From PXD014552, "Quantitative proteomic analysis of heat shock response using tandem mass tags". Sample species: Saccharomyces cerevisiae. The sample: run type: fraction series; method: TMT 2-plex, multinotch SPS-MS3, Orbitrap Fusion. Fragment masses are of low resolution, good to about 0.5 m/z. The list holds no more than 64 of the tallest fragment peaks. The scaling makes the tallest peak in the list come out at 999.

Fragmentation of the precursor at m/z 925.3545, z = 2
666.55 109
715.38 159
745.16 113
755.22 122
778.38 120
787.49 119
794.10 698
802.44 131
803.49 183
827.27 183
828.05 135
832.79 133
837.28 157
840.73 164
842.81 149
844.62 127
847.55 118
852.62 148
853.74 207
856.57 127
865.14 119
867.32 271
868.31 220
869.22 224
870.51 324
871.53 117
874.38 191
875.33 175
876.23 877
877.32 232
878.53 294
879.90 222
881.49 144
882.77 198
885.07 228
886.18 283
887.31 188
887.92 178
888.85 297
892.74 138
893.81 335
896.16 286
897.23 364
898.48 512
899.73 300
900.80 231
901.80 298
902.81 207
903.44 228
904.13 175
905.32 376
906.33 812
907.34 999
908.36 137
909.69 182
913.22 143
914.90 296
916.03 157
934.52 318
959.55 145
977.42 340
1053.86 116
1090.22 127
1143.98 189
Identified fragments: no assignments
Peptide: unknown